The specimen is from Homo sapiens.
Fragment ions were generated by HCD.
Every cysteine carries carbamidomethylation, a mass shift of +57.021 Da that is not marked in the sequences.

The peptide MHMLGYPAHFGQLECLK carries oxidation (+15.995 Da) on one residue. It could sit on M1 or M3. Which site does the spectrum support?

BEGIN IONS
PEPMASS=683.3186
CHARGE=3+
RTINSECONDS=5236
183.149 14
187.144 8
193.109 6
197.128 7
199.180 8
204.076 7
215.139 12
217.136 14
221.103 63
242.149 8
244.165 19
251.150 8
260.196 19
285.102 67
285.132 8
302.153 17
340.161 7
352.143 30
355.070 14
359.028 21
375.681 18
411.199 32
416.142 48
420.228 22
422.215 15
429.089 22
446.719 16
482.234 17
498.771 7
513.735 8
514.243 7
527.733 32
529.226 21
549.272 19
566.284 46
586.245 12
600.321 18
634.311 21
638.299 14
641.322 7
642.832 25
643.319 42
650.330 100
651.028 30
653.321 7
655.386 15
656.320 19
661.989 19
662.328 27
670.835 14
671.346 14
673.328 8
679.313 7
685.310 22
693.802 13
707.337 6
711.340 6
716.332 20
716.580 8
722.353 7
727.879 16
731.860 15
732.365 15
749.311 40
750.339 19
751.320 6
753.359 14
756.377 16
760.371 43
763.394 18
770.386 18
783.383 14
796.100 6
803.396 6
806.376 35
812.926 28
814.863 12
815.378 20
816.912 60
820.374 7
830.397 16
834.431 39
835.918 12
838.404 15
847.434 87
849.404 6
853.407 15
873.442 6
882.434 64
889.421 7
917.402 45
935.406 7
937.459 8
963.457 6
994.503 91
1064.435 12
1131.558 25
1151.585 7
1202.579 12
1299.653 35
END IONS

The observation of b2 at 285.102 and y15(2+) at 882.434 is consistent with M1 and inconsistent with M3. The peptide is M[Oxidation]HMLGYPAHFGQLECLK; the site is M1.

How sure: 0.90
Annotation:
221.103	b2-CH4SO
242.149	int(QL)
260.196	y2
285.102	b2
302.153	int(MLG)
352.143	b3-CH4SO
416.142	b3
420.228	y3
527.733	b9(2+)
529.226	b4
549.272	y4
566.284	y9(2+)
586.245	b5
634.311	y16(3+)
638.299	int(PAHFGQ)
641.322	y11-H2O(2+)
650.330	y11(2+)
661.989	parent-CH4SO(3+)
662.328	parent-CH4SO(3+)+i
685.310	b6-CH4SO
693.802	b12(2+)
731.860	y12(2+)
732.365	y12(2+)+i
749.311	b6
760.371	y13(2+)
814.863	b14(2+)
816.912	y14(2+)
830.397	y7-NH3
847.434	y7
853.407	b8-CH4SO
882.434	y15(2+)
917.402	b8
994.503	y8
1131.558	y9
1299.653	y11